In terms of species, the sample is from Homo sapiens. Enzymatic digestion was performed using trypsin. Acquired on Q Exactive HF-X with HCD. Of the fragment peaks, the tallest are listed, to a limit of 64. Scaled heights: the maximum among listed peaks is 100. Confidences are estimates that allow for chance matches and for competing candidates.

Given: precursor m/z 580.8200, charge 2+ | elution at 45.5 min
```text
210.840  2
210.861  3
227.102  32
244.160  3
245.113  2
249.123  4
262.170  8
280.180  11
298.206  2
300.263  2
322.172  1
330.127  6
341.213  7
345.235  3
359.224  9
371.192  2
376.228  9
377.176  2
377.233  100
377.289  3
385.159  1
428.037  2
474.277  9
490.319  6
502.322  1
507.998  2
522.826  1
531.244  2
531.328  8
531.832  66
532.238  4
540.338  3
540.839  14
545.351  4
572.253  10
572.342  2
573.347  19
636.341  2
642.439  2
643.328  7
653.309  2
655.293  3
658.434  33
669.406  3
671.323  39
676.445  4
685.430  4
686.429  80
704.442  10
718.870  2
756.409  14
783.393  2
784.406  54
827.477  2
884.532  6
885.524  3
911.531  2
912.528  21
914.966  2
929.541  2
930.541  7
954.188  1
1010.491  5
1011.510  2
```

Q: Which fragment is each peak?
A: 280.180 (y(2)); 377.233 (y(3)); 490.319 (y(4)); 330.127 (b(2)); 572.253 (b(4)); 671.323 (b(5)); 784.406 (b(6)); 262.170 (y(2)-H2O); 359.224 (y(3)-H2O); 345.235 (b(3)-H3PO4); 474.277 (b(4)-H3PO4); 573.347 (b(5)-H3PO4); 653.309 (b(5)-H2O); 686.429 (b(6)-H3PO4); 912.528 (b(8)-H3PO4); 643.328 (a(5)); 756.409 (a(6)); 531.832 (parent-H3PO4^2+); 227.102 (internal PE)

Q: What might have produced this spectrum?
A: R(+6.02)S(+79.97)LEVIPEK(+4.03)
Probability: 99%

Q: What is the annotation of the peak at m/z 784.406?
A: What appears at m/z 784.406 is b(6), namely the first 6 residues (RSLEVI), charge 1+.

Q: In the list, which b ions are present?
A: b2, b4, b5 and b6.